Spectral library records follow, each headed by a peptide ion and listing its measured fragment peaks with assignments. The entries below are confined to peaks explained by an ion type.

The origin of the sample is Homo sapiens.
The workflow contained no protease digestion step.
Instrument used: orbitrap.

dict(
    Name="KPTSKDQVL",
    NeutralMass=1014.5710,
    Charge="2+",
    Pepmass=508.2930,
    data=[(72.080, 19.45, "immonium V"), (84.081, 100.00, "immonium K-NH3"), (86.097, 8.90, "immonium L/I"), (101.108, 8.09, "a1+"), (132.102, 7.00, "y1+"), (209.128, 3.80, "b2-NH3+"), (226.155, 17.11, "b2+"), (231.170, 5.96, "y2+"), (343.160, 2.31, "internal-DQV"), (393.211, 2.42, "b7++"), (414.235, 8.11, "b4+"), (433.743, 2.57, "b8-H2O++"), (444.246, 6.02, "y8++"), (689.383, 6.84, "y6+"), (790.428, 8.71, "y7+"), (856.491, 60.06, "a8+"), (867.456, 14.71, "b8-NH3+"), (884.484, 24.65, "b8+"), (887.484, 31.18, "y8+"), (1015.576, 67.53, "p+")]
)
ID confidence: 99%

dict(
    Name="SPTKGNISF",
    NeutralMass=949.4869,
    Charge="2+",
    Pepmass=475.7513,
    data=[(74.061, 7.71, "immonium T"), (84.081, 18.84, "immonium K-NH3"), (86.097, 75.78, "immonium L/I"), (120.081, 71.83, "immonium F"), (157.097, 25.76, "a2+"), (166.086, 100.00, "y1+"), (185.092, 18.95, "b2+"), (235.107, 6.89, "y2-H2O+"), (253.118, 59.77, "y2+"), (349.696, 5.95, "b7++"), (568.276, 7.24, "b6-NH3+"), (585.298, 35.50, "b6+"), (611.348, 4.10, "internal-PTKGNI"), (670.384, 64.50, "a7+"), (698.384, 38.38, "b7+"), (766.410, 11.80, "y7+"), (767.397, 8.92, "b8-H2O+"), (785.413, 13.72, "b8+")]
)
ID confidence: 99%

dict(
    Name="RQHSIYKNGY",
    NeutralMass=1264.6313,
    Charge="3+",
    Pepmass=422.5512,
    data=[(110.072, 46.27, "immonium H"), (136.076, 90.79, "immonium Y"), (182.081, 28.94, "y1+"), (202.611, 11.16, "b3-H2O++"), (211.616, 37.14, "b3++"), (239.102, 13.06, "y2+"), (246.127, 17.82, "b4-H2O++"), (255.132, 42.28, "b4++"), (285.167, 31.60, "b2+"), (292.164, 27.19, "internal-YK"), (335.135, 5.26, "y3-H2O+"), (353.145, 6.26, "y3+"), (394.231, 100.00, "a3+"), (464.216, 11.12, "y4-NH3+"), (481.242, 20.85, "y4+"), (491.244, 12.60, "y8++"), (509.256, 26.48, "b4+"), (594.345, 25.53, "a5+"), (622.340, 12.02, "b5+"), (627.278, 14.12, "y5-NH3+"), (644.299, 36.32, "y5+"), (785.408, 13.78, "b6+")]
)
ID confidence: 99%